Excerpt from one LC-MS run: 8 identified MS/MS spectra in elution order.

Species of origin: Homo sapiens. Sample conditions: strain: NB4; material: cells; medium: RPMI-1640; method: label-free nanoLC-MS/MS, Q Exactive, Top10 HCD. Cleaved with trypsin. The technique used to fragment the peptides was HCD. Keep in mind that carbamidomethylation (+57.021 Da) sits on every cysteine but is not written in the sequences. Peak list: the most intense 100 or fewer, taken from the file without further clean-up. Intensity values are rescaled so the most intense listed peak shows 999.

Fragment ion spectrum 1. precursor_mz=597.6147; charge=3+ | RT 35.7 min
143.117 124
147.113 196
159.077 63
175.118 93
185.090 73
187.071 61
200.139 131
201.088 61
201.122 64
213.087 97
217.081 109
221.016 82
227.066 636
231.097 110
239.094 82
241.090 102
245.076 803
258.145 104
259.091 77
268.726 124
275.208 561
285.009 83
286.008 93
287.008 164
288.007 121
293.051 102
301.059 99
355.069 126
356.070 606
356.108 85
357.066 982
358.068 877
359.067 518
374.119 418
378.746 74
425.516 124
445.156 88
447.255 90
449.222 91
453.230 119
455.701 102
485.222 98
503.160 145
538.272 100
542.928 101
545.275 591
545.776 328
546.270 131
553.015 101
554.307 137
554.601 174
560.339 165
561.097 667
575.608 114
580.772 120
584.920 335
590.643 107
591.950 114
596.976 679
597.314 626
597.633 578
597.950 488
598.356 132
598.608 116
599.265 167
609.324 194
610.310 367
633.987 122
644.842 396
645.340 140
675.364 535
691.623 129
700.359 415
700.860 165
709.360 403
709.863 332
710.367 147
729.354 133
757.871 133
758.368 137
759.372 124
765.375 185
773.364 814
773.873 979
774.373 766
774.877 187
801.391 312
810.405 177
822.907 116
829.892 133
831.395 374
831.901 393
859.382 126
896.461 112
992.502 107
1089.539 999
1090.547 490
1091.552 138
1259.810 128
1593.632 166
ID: (carb)-SDQEAKPSTEDLGDKK
P(correct): 0.90
Theoretical neutral mass: 1789.8330 Da; Mass error: -6.0 ppm; Stretches of unproven order: S1-Q3, T9-E10, G13-D14
Peaks accounted for:
mz,ion
147.11,y1
275.21,y2
447.26,y4
560.34,y5
675.36,y6
453.23,y8++
992.50,y9
1089.54,y10
545.28,y10++
609.32,y11++
644.84,y12++
709.36,y13++
700.36,y13-H2O++
485.22,b9-H2O++
591.95,precursor-NH3+++
545.78,y10++ 13C
645.34,y12++ 13C
700.86,y13-H2O++ 13C
709.86,y13++ 13C
710.37,y13++ 13C2
1090.55,y10 13C
1091.55,y10 13C2

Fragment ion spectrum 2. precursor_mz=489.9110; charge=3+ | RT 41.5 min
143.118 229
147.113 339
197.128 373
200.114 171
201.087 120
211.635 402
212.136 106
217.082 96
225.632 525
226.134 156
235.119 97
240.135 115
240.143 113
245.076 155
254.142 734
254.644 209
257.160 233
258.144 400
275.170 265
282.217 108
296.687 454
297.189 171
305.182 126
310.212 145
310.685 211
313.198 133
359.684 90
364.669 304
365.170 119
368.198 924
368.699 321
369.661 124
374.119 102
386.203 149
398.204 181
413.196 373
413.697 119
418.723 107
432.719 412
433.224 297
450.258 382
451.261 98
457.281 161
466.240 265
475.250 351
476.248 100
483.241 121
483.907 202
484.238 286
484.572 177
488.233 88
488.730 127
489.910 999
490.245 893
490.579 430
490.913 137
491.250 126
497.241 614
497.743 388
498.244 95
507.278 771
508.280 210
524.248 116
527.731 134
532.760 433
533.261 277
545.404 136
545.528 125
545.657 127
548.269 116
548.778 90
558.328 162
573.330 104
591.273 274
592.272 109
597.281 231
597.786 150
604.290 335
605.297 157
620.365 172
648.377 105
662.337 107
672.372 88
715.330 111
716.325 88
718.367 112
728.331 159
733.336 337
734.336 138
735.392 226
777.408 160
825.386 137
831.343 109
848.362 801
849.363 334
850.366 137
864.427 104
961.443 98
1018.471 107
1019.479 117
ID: (carb)-RLHGLDEEAEQK
P(correct): 0.99
Theoretical neutral mass: 1466.7114 Da; Mass error: -0.1 ppm; Stretches of unproven order: none
Peaks accounted for:
mz,ion
147.11,y1
275.17,y2
475.25,y4
604.29,y5
733.34,y6
848.36,y7
961.44,y8
1018.47,y9
200.11,b1
313.20,b2
450.26,b3
225.63,b3++
507.28,b4
254.14,b4++
620.37,b5
310.69,b5++
735.39,b6
368.20,b6++
864.43,b7
432.72,b7++
497.24,b8++
532.76,b9++
597.28,b10++
257.16,y2-H2O
258.14,y2-NH3
386.20,y3-H2O
715.33,y6-H2O
831.34,y7-NH3
718.37,b6-NH3
359.68,b6-NH3++
488.23,b8-H2O++
524.25,b9-NH3++
483.91,precursor-H2O+++
484.24,precursor-NH3+++
489.91,precursor+++
201.09,internal EA
217.08,internal DE-CO
245.08,internal DE
374.12,internal DEE
226.13,b3++ 13C
254.64,b4++ 13C
368.70,b6++ 13C
433.22,b7++ 13C
451.26,b3 13C
484.57,precursor-NH3+++ 13C
490.25,precursor+++ 13C
490.58,precursor+++ 13C2
490.91,precursor+++ 13C3
497.74,b8++ 13C
498.24,b8++ 13C2
508.28,b4 13C
533.26,b9++ 13C
597.79,b10++ 13C
605.30,y5 13C
734.34,y6 13C
849.36,y7 13C
850.37,y7 13C2
1019.48,y9 13C

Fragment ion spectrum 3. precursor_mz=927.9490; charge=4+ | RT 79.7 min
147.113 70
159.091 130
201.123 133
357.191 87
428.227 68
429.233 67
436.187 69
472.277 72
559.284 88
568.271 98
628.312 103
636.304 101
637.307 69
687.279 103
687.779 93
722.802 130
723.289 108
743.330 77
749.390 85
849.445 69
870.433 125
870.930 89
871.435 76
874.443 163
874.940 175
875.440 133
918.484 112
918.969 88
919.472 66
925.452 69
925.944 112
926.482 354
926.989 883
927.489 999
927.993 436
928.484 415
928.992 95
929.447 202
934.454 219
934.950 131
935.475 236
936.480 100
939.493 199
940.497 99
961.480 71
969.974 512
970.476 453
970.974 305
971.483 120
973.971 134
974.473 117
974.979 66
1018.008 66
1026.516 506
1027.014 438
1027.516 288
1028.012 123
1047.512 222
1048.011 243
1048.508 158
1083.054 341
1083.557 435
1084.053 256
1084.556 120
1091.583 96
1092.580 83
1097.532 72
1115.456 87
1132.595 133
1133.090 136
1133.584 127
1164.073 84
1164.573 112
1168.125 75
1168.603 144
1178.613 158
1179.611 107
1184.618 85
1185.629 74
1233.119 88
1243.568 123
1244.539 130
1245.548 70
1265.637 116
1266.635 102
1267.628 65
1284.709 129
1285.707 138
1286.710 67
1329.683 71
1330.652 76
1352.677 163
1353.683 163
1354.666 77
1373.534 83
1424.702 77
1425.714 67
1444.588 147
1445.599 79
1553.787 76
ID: VAWAEADENEEEAVILAQEEEGVEKPAETHLSGK via the M+1 peak
P(correct): 0.90
Theoretical neutral mass: 3706.7486 Da; Stretches of unproven order: V1-W3, E5-A6, E8-E10, E19-K25, P26-G33
Peaks accounted for:
mz,ion
147.11,y1
939.49,y9
870.43,y16++
934.45,y17++
969.97,y18++
1026.52,y19++
1083.05,y20++
1132.60,y21++
1168.13,y22++
357.19,b3
428.23,b4
628.31,b6
743.33,b7
1115.46,b10
1373.53,b12
1444.59,b13
1178.61,y11-H2O
925.45,y17-H2O++
925.94,y17-NH3++
1018.01,y19-NH3++
1352.68,y25-H2O++
201.12,internal LS
159.09,imm(W)
870.93,y16++ 13C
871.44,y16++ 13C2
934.95,y17++ 13C
940.50,y9 13C
970.48,y18++ 13C
970.97,y18++ 13C2
971.48,y18++ 13C3
1027.01,y19++ 13C
1027.52,y19++ 13C2
1028.01,y19++ 13C3
1083.56,y20++ 13C
1084.05,y20++ 13C2
1084.56,y20++ 13C3
1133.09,y21++ 13C
1133.58,y21++ 13C2
1179.61,y11-H2O 13C
1445.60,b13 13C

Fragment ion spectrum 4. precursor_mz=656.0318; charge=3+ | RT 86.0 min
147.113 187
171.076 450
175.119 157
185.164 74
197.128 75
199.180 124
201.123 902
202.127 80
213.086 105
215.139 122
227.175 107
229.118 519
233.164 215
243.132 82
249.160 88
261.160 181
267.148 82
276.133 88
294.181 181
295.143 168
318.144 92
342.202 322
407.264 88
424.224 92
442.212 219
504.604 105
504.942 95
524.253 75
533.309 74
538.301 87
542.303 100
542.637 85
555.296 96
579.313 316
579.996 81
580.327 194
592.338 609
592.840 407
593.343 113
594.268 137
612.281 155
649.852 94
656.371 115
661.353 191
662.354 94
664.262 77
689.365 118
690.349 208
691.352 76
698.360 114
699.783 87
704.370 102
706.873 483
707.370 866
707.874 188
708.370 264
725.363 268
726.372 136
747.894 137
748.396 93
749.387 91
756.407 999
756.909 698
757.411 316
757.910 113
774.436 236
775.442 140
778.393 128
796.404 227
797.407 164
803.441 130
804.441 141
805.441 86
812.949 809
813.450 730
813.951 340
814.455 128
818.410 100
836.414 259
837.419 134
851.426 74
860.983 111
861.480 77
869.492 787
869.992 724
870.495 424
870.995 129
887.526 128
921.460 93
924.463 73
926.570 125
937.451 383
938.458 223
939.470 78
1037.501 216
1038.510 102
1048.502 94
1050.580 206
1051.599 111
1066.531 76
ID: DILLVNDHLLNFVRER
P(correct): 0.90
Theoretical neutral mass: 1965.0796 Da; Mass error: -3.1 ppm; Stretches of unproven order: D1-I2, H8-E15
Peaks accounted for:
mz,ion
175.12,y1
592.34,y9++
649.85,y10++
706.87,y11++
756.41,y12++
812.95,y13++
869.49,y14++
580.00,y14+++
229.12,b2
342.20,b3
542.30,y4-NH3
698.36,y11-NH3++
747.89,y12-NH3++
804.44,y13-NH3++
860.98,y14-NH3++
201.12,a2
202.13,a2 13C
592.84,y9++ 13C
593.34,y9++ 13C2
748.40,y12-NH3++ 13C
756.91,y12++ 13C
757.41,y12++ 13C2
757.91,y12++ 13C3
813.45,y13++ 13C
813.95,y13++ 13C2
814.46,y13++ 13C3
861.48,y14-NH3++ 13C
869.99,y14++ 13C
870.50,y14++ 13C2
871.00,y14++ 13C3

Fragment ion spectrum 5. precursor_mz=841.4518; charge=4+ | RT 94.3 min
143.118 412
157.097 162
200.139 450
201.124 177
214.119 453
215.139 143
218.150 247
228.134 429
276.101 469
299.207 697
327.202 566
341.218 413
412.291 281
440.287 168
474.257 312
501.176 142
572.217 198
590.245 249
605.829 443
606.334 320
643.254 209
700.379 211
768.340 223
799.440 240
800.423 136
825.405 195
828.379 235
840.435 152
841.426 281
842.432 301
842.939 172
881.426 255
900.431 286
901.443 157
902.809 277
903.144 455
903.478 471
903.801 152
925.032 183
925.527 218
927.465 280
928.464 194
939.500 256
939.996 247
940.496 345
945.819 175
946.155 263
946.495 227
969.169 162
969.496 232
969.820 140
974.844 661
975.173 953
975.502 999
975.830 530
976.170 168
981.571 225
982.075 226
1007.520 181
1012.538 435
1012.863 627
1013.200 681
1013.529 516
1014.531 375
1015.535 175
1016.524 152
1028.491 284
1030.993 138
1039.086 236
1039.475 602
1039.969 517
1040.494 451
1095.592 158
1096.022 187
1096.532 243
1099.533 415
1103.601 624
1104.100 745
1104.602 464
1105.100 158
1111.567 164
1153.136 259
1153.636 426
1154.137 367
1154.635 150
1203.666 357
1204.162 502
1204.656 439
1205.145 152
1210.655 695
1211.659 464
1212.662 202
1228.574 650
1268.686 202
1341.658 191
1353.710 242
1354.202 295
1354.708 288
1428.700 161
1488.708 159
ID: GVGIISEGNETVEDIAARLNIPVSQVNPRDAK via the M+1 peak
P(correct): 0.85
Theoretical neutral mass: 3360.7637 Da; Stretches of unproven order: G1-V2, G8-E10, A16-I21, P22-Q25, N27-D30, A31-K32
Peaks accounted for:
mz,ion
218.15,y2
700.38,y6
799.44,y7
1210.66,y11
605.83,y11++
925.03,y17++
981.57,y18++
1039.09,y19++
1103.60,y20++
1153.14,y21++
1203.67,y22++
1353.71,y25++
902.81,y25+++
945.82,y26+++
974.84,y27+++
1012.54,y28+++
157.10,b2
214.12,b3
327.20,b4
440.29,b5
200.14,y2-H2O
201.12,y2-NH3
1095.59,y10-H2O
1040.49,b11-NH3
299.21,a4
412.29,a5
341.22,internal LNI
606.33,y11++ 13C
903.14,y25+++ 13C
903.48,y25+++ 13C2
925.53,y17++ 13C
946.16,y26+++ 13C
946.50,y26+++ 13C2
975.17,y27+++ 13C
975.50,y27+++ 13C2
975.83,y27+++ 13C3
982.08,y18++ 13C
1104.10,y20++ 13C
1104.60,y20++ 13C2
1105.10,y20++ 13C3
1153.64,y21++ 13C
1154.14,y21++ 13C2
1154.64,y21++ 13C3
1204.16,y22++ 13C
1204.66,y22++ 13C2
1211.66,y11 13C
1212.66,y11 13C2
1354.20,y25++ 13C
1354.71,y25++ 13C2

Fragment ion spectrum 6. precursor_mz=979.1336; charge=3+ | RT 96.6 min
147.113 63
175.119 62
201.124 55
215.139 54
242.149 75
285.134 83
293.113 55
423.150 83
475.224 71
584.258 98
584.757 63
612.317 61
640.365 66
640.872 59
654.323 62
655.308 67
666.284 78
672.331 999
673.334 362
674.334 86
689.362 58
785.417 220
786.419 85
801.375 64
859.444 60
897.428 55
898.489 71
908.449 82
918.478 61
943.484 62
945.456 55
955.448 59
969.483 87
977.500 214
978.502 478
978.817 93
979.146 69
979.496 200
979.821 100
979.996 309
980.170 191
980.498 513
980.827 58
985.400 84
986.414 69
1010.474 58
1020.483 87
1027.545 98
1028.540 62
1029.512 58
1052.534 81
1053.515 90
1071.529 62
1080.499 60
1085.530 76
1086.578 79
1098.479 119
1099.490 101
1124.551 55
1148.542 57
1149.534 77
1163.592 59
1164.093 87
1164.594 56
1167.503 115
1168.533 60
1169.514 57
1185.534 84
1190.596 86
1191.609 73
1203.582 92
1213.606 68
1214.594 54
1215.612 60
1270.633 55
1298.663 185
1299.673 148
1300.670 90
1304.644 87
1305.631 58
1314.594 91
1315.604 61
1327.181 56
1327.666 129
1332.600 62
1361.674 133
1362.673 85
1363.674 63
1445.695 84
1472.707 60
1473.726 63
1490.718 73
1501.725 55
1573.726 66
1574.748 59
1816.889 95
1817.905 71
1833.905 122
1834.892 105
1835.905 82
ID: EGQHDVFGDISFLQGNYELLPGNQEK via the M+1 peak
P(correct): 0.85
Also possible: EGQHDVFGDISFLQ(deam)GNYELLPGNQEK [0.05]
Theoretical neutral mass: 2933.3832 Da; Stretches of unproven order: E1-V6, F7-D9, P21-E25
Peaks accounted for, taking the likeliest candidate:
mz,ion
147.11,y1
672.33,y6
785.42,y7
898.49,y8
1027.55,y9
1190.60,y10
1304.64,y11
1361.67,y12
666.28,b6
985.40,b9
1098.48,b10
1185.53,b11
1332.60,b12
1445.70,b13
1573.73,b14
654.32,y6-H2O
655.31,y6-NH3
1472.71,y13-NH3
1052.53,y19-H2O++
1167.50,b11-H2O
584.26,b11-H2O++
1314.59,b12-H2O
584.76,b11-H2O++ 13C
673.33,y6 13C
674.33,y6 13C2
786.42,y7 13C
1028.54,y9 13C
1099.49,b10 13C
1191.61,y10 13C
1315.60,b12-H2O 13C
1362.67,y12 13C
1363.67,y12 13C2

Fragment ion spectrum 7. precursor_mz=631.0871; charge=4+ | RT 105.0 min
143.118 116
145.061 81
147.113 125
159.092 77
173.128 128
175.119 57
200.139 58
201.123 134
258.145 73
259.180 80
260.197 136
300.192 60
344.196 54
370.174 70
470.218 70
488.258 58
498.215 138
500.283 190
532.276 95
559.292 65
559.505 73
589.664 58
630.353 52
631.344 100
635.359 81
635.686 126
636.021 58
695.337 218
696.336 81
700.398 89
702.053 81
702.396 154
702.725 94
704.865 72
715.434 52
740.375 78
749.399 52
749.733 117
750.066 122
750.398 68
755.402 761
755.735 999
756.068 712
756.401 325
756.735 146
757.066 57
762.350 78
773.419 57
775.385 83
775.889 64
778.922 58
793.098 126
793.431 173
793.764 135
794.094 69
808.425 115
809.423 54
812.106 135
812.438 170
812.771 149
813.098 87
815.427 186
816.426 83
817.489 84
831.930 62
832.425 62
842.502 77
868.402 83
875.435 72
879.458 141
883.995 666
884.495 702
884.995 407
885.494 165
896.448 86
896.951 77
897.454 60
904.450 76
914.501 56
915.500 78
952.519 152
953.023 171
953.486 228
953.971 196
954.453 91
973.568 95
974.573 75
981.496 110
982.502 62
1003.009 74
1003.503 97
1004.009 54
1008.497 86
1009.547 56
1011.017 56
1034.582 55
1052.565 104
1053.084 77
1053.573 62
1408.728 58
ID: SGICSLHPLLRGWEEALENVIK
P(correct): 0.99
Theoretical neutral mass: 2520.3159 Da; Mass error: +1.4 ppm; Stretches of unproven order: S5-L6, P8-L9, L10-E14, E15-A16, L17-V20
Peaks accounted for:
mz,ion
147.11,y1
260.20,y2
715.43,y6
915.50,y8
778.92,y13++
884.00,y15++
589.66,y15+++
952.52,y16++
635.36,y16+++
1052.57,y18++
702.05,y18+++
755.40,y19+++
793.10,y20+++
812.11,y21+++
145.06,b2
258.15,b3
498.22,internal CSLH
159.09,imm(W)
755.74,y19+++ 13C
756.07,y19+++ 13C2
756.40,y19+++ 13C3
793.43,y20+++ 13C
793.76,y20+++ 13C2
794.09,y20+++ 13C3
812.44,y21+++ 13C
812.77,y21+++ 13C2
813.10,y21+++ 13C3
884.50,y15++ 13C
885.00,y15++ 13C2
885.49,y15++ 13C3
953.02,y16++ 13C

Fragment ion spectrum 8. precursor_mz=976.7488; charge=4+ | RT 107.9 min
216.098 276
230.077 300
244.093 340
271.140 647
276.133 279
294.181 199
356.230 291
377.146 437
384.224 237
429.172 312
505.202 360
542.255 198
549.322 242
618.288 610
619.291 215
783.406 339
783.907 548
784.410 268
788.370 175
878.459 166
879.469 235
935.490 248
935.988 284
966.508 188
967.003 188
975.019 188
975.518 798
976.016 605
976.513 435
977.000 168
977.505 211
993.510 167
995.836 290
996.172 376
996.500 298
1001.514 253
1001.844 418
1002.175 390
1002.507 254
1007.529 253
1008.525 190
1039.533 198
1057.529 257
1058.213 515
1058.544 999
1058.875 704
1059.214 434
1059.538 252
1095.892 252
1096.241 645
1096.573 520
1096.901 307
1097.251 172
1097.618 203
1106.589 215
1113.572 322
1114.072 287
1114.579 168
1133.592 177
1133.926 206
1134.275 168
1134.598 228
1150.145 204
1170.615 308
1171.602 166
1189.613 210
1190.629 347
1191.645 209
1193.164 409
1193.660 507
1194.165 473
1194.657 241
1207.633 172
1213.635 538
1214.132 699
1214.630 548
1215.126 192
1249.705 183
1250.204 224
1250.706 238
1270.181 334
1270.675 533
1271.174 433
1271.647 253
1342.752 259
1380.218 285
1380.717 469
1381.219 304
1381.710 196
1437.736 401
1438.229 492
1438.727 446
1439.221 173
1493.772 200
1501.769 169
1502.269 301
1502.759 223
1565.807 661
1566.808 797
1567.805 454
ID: NDFQLIGIQDGYLSLLQDSGEVREDLRLPEGDLGK via the M+1 peak
P(correct): 0.90
Theoretical neutral mass: 3901.9698 Da; Stretches of unproven order: N1-D2, G7-I8, G11-Y12, S14-L15, L16-D18, S19-D25, L26-P29, E30-K35
Peaks accounted for:
mz,ion
1097.62,y10
549.32,y10++
935.49,y17++
1113.57,y20++
1213.64,y22++
1270.18,y23++
1380.22,y25++
1437.74,y26++
1501.77,y27++
1001.51,y27+++
1058.21,y29+++
1133.59,y31+++
230.08,b2
377.15,b3
505.20,b4
618.29,b5
1095.89,b29+++
619.29,b5 13C
935.99,y17++ 13C
1001.84,y27+++ 13C
1002.18,y27+++ 13C2
1002.51,y27+++ 13C3
1058.54,y29+++ 13C
1058.88,y29+++ 13C2
1059.21,y29+++ 13C3
1114.07,y20++ 13C
1114.58,y20++ 13C2
1133.93,y31+++ 13C
1214.13,y22++ 13C
1214.63,y22++ 13C2
1215.13,y22++ 13C3
1270.68,y23++ 13C
1271.17,y23++ 13C2
1380.72,y25++ 13C
1381.22,y25++ 13C2
1381.71,y25++ 13C3
1438.23,y26++ 13C
1438.73,y26++ 13C2
1439.22,y26++ 13C3
1502.27,y27++ 13C
1502.76,y27++ 13C2